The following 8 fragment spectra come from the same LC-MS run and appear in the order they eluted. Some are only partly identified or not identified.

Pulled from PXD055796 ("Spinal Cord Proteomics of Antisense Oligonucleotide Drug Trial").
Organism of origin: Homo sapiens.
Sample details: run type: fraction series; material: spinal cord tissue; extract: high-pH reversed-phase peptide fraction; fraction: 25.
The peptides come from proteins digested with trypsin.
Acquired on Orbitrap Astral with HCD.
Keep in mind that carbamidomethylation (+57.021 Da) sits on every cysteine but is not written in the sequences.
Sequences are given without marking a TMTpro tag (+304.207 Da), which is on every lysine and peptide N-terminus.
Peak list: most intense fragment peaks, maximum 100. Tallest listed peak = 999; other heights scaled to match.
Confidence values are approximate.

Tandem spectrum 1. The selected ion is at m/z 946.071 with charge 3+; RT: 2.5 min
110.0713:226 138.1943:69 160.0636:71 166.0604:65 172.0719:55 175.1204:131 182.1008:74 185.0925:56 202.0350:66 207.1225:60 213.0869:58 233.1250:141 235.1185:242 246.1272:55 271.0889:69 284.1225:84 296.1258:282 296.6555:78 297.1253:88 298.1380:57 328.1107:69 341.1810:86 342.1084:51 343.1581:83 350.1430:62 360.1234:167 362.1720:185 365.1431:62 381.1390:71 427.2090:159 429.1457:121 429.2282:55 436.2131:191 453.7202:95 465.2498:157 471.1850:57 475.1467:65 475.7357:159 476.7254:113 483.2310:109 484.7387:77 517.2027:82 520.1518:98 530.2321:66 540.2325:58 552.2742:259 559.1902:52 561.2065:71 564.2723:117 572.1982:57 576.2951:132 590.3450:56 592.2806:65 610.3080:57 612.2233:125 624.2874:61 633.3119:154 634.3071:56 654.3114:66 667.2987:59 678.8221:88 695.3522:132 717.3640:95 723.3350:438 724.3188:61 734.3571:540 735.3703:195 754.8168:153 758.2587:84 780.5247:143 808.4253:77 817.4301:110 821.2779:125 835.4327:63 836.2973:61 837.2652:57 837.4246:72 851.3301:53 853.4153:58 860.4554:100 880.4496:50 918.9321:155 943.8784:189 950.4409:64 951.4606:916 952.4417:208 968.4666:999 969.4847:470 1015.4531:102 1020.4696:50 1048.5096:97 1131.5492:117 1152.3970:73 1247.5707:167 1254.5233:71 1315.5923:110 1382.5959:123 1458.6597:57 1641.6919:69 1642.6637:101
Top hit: CSGNIDPM(+15.99)DPDACDPHTGQCLR (good, 95%)
Cleavages seen: 12 of 21
Marked peaks:
175.12  y1
576.30  y4
633.31  y5
734.36  y6
436.21  y7²⁺
968.47  y8
484.74  y8²⁺
1641.69  y14
465.25  b1
552.27  b2
723.34  b4
951.46  b6
1048.51  b7
853.42  y7-H2O
427.21  y7-H2O²⁺
475.74  y8-H2O²⁺
754.82  y13-H2O²⁺
284.12  internal PDA
328.11  internal DPD
343.16  internal NID
350.14  internal DPH
360.12  internal DPM(+15.99)
475.15  internal DPM(+15.99)D
572.20  internal PM(+15.99)DPD
110.07  H immonium

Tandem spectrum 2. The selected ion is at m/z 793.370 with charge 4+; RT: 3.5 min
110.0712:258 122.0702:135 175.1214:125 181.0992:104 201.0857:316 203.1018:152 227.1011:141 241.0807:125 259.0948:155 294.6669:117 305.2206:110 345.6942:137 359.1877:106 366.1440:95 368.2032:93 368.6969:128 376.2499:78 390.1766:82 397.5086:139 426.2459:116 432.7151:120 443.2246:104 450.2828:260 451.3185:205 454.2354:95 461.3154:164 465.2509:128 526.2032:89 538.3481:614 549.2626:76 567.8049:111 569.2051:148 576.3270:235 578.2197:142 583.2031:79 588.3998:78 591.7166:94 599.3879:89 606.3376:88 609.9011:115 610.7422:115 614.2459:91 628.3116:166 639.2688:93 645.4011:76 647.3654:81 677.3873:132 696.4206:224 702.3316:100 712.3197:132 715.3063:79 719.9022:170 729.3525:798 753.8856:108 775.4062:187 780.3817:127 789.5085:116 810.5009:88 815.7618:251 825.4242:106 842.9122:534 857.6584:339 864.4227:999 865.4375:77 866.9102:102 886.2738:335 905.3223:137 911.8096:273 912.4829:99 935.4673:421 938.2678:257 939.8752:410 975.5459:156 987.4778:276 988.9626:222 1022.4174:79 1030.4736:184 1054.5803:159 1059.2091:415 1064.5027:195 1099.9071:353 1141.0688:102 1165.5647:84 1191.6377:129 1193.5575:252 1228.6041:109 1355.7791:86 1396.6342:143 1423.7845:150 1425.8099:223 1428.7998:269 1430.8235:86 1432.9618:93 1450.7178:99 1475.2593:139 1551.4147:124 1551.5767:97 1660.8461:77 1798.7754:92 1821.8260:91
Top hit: AETEEAEEPEEDGEEHVCVSASK as its M+1 isotope (firm, 99%)
Cleavages seen: 12 of 22
Marked peaks:
451.32  y1
538.35  y2
696.42  y4
1054.58  y7
1191.64  y8
753.89  y11²⁺
988.96  y15²⁺
376.25  b1
606.34  b3
864.42  b5
935.47  b6
1064.50  b7
1193.56  b8
866.91  y13-H2O²⁺
526.20  internal EHVC
110.07  H immonium

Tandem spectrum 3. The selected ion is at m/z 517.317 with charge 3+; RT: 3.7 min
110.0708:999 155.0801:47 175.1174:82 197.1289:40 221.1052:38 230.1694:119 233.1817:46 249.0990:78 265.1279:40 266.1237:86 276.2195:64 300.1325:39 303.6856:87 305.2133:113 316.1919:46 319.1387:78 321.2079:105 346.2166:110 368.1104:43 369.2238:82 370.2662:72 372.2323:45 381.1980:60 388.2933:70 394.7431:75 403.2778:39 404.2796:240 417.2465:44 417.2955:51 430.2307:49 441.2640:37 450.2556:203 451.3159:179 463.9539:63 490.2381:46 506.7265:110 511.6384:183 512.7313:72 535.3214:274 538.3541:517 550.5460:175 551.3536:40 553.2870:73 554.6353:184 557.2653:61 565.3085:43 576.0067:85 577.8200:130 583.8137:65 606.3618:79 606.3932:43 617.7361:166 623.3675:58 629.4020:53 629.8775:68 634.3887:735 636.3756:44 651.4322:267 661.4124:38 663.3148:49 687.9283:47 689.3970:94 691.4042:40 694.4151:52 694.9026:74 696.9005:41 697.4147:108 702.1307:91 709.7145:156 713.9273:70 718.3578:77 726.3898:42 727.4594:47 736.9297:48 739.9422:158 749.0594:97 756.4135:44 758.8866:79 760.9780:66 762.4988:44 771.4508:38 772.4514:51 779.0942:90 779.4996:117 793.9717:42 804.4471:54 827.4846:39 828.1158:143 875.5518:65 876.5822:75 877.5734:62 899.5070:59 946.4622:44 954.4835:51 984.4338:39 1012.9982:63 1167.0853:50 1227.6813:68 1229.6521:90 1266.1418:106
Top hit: VMVHQLSK (firm, 99%)
Cleavages seen: 7 of 7
Marked peaks:
451.32  y1
538.35  y2
651.43  y3
779.50  y4
404.28  b1
535.32  b2
634.39  b3
771.45  b4
899.51  b5
450.26  b5²⁺
606.39  a3
511.64  precursor-NH3³⁺
110.07  H immonium
305.21  tag ion

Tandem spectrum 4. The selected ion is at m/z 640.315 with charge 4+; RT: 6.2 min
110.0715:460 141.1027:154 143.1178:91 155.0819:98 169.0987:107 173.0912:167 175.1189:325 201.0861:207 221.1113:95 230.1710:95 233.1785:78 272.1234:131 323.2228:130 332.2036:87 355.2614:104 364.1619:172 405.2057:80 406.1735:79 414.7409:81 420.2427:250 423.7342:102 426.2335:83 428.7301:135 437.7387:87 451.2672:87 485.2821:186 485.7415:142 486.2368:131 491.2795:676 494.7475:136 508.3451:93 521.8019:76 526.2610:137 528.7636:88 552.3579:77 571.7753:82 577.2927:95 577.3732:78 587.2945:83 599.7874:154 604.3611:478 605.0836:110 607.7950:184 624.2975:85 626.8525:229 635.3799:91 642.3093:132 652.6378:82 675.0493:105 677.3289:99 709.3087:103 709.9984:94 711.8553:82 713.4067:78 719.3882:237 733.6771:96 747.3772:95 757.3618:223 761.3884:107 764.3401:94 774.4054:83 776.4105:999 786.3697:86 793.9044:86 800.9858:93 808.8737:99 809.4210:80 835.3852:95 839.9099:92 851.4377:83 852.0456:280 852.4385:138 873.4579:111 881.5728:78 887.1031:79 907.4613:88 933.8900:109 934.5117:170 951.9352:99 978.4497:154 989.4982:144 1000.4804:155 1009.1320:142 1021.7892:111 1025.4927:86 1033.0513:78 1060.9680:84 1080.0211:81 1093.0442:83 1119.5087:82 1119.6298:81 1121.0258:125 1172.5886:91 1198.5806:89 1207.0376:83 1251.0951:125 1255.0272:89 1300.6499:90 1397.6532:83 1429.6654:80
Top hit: DALDGPAAEAEPEHSFDGLR(+0.98)R (tentative, 50%)
Marked peaks:
175.12  y1
332.20  y2
851.44  y7
494.75  y8²⁺
607.80  y10²⁺
420.24  b1
491.28  b2
604.36  b3
719.39  b4
776.41  b5
873.46  b6
485.28  y4-NH3
747.38  y6-NH3
485.74  y8-H2O²⁺
486.24  y8-NH3²⁺
1397.65  y12-NH3
1025.49  y19-H2O²⁺
272.12  internal AAE
364.16  internal PEH
110.07  H immonium

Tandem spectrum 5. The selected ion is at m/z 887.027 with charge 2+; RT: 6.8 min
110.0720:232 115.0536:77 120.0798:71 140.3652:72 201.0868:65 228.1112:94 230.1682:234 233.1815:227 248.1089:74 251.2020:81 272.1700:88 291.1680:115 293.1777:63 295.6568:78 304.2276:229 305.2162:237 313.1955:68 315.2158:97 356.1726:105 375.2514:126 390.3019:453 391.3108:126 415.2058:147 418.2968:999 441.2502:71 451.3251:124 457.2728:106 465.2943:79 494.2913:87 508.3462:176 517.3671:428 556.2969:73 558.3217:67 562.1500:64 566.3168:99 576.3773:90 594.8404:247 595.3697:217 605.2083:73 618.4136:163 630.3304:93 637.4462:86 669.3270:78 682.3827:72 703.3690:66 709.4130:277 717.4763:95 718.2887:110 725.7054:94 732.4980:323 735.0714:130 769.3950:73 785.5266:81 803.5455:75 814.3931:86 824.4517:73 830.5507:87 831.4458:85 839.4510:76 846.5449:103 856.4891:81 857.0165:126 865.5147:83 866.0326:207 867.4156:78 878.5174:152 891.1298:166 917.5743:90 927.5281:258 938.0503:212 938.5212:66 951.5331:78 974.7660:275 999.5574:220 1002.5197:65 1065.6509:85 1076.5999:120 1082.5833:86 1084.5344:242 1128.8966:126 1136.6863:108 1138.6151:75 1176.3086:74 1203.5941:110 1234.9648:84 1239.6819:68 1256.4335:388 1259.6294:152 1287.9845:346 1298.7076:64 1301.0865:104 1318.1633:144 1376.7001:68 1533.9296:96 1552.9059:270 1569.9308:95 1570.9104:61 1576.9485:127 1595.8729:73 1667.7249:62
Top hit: LVTRAAFNSGK as its M+1 isotope (tentative, 45%); else LVTRAAFN(+0.98)SGK (tentative, 40%)
Either deamidation, or the instrument picked a heavier isotope.
Marked peaks (first sequence):
451.33  y1
508.35  y2
595.37  y3
709.41  y4
856.49  y5
927.53  y6
418.30  b1
517.37  b2
618.41  b3
839.45  y5-NH3
390.30  a1
120.08  F immonium
305.22  tag ion

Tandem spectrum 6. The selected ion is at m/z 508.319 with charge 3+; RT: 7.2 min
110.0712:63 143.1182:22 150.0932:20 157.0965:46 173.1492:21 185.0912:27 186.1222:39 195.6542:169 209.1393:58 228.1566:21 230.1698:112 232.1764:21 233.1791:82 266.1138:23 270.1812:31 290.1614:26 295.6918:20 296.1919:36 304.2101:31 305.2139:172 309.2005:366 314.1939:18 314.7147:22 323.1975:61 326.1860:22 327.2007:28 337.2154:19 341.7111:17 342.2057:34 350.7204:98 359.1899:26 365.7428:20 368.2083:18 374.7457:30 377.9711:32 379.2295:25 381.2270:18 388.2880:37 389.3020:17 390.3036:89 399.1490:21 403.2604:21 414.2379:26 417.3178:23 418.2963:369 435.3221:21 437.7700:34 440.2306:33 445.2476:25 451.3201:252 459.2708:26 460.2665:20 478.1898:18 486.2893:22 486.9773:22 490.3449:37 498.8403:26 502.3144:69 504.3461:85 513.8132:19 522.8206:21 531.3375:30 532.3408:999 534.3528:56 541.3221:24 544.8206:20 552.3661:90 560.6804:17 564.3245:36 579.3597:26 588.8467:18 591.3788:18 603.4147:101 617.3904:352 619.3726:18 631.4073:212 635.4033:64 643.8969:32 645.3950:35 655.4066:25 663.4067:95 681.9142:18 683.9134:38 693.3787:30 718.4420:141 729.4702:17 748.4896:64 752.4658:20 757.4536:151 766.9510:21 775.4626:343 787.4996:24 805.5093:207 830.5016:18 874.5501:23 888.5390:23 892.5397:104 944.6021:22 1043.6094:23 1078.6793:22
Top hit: INVSGLT(-18.01)TK (good, 85%)
Cleavages seen: 8 of 8
Marked peaks:
451.32  y1
552.37  y2
635.40  y3
748.49  y4
374.75  y4²⁺
805.51  y5
403.26  y5²⁺
892.54  y6
418.30  b1
532.34  b2
631.41  b3
718.44  b4
775.46  b5
888.54  b6
534.35  y2-H2O
617.39  y3-H2O
309.20  y3-H2O²⁺
365.74  y4-H2O²⁺
787.50  y5-H2O
437.77  y6-H2O²⁺
544.82  y8-NH3²⁺
757.45  b5-H2O
390.30  a1
504.35  a2
603.41  a3
502.31  precursor-H2O³⁺
157.10  internal T(-18.01)T-CO
185.09  internal T(-18.01)T
305.21  tag ion

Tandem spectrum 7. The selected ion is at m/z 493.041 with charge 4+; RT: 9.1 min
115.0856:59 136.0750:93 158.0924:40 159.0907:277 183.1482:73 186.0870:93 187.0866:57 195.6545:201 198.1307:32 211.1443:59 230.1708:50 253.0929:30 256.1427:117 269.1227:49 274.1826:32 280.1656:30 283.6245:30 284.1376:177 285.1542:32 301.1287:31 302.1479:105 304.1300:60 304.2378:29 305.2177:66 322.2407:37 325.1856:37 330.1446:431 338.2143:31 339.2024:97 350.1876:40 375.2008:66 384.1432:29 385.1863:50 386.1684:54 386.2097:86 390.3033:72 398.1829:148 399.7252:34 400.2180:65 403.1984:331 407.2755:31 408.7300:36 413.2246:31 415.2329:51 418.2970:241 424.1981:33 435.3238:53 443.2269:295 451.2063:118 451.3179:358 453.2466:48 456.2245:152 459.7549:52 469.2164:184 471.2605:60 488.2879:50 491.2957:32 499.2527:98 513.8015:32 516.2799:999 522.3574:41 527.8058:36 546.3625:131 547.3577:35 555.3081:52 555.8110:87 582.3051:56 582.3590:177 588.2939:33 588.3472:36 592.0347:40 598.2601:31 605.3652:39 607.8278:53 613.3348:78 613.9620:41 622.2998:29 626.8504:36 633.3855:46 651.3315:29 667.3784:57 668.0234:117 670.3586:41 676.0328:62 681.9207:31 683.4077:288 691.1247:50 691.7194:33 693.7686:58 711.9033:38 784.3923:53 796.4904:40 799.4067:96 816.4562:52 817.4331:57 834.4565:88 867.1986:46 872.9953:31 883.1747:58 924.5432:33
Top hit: IQSSGGPLQITMK as its M+1 isotope (firm, 99%)
Cleavages seen: 9 of 12
Marked peaks:
451.32  y1
582.36  y2
683.41  y3
796.49  y4
924.54  y5
711.90  y11²⁺
418.30  b1
546.36  b2
633.39  b3
834.46  b6
816.46  b6-H2O
817.43  b6-NH3
390.30  a1
488.29  precursor-H2O⁴⁺

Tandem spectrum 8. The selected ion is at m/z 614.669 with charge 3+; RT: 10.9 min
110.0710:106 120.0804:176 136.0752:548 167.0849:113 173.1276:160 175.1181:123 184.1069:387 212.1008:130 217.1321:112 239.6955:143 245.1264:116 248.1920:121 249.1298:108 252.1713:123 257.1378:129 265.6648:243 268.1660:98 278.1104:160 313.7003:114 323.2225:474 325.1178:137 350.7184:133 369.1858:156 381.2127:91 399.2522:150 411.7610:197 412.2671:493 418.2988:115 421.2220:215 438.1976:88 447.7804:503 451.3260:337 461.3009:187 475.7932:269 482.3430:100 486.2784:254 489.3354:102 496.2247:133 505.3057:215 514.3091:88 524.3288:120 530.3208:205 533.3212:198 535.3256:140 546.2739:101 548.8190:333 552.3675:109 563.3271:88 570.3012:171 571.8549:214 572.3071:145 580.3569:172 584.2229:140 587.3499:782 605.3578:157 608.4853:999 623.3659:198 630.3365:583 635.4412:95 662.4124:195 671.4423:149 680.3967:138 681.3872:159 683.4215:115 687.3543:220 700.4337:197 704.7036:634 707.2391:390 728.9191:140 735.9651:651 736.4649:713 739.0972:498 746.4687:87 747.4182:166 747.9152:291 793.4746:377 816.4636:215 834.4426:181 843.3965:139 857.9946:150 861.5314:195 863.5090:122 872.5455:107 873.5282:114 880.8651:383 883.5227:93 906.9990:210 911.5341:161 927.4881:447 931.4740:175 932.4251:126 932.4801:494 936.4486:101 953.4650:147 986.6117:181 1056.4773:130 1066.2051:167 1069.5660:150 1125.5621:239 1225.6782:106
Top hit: PQGLPNPFGPFPNR (good, 90%)
Cleavages seen: 7 of 13
Marked peaks:
175.12  y1
630.34  y5
687.35  y6
931.47  y8
530.32  b2
587.35  b3
700.43  b4
911.53  b6
369.19  y3-NH3
1125.56  y10-NH3
120.08  F immonium